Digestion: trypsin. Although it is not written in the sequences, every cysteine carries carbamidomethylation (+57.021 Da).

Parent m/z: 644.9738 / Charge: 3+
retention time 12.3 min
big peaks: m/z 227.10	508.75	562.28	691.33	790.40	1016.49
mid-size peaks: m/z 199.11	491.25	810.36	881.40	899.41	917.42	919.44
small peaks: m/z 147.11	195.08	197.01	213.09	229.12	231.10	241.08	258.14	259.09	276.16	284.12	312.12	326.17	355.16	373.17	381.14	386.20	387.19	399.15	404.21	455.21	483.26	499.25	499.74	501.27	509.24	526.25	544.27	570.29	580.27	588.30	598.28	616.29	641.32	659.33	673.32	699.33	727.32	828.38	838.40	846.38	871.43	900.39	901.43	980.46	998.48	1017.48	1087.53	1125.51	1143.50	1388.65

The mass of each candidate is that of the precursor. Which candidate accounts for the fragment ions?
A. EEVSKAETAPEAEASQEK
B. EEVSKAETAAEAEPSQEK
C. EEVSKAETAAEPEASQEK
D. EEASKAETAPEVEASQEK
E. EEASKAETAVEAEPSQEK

Answer: D, EEASKAETAPEVEASQEK.

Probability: 99%
Labelled peaks:
  147.11 y1
  276.16 y2
  404.21 y3
  491.25 y4
  562.28 y5
  691.33 y6
  790.40 y7
  919.44 y8
  1016.49 y9
  508.75 y9^2
  1087.53 y10
  544.27 y10^2
  1388.65 y13
  259.09 b2
  616.29 b6
  373.17 b7^2
  846.38 b8
  917.42 b9
  258.14 y2-18
  386.20 y3-18
  387.19 y3-17
  673.32 y6-18
  901.43 y8-18
  998.48 y9-18
  499.74 y9-18^2
  241.08 b2-18
  312.12 b3-18
  399.15 b4-18
  598.28 b6-18
  727.32 b7-18
  828.38 b8-18
  899.41 b9-18
  900.39 b9-17
  1125.51 b11-18
  231.10 a2
  588.30 a6
  199.11 internal-PE-28
  227.10 internal-PE
  229.12 internal-EV
  326.17 internal-PEV
  455.21 internal-PEVE
  526.25 internal-PEVEA